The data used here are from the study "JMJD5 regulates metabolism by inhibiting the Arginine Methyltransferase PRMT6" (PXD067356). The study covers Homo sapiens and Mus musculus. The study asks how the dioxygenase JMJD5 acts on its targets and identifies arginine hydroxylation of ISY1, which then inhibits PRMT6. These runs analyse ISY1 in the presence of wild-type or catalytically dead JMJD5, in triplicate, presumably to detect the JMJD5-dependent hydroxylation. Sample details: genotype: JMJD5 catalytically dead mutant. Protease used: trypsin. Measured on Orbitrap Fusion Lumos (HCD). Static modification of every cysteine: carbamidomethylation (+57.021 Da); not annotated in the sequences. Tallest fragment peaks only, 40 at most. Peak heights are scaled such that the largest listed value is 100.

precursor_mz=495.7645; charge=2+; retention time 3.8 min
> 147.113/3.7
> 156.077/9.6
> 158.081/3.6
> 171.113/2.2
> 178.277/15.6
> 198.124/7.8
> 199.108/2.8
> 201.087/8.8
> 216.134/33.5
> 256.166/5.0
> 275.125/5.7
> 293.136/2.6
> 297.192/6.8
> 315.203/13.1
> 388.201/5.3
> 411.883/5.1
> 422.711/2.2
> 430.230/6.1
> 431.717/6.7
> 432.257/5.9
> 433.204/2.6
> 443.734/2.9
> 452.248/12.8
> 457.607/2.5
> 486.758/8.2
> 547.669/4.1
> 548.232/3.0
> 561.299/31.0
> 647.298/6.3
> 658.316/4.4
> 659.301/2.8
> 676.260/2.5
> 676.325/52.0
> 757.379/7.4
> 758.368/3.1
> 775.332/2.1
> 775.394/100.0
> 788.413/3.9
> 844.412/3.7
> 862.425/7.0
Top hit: SKVDEREK (99%)
Chemical formula: C40H71N13O16; Theoretical neutral mass: 989.5142 Da; Precursor error: +0.3 ppm; Cleavages seen: 6 of 7; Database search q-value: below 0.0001; From protein: Erbin (ERBIN, Q96RT1); Measured neutral mass: 989.514 Da
What each peak is:
147.113: y1
198.124: b2-H2O
199.108: b2-NH3
216.134: b2
297.192: b3-H2O
315.203: b3
388.201: y6++
422.711: b7++
430.230: b4
432.257: y3
443.734: y7-NH3++
452.248: y7++
486.758: precursor-H2O++
561.299: y4
658.316: y5-H2O
659.301: y5-NH3
676.325: y5
757.379: y6-H2O
758.368: y6-NH3
775.394: y6
844.412: b7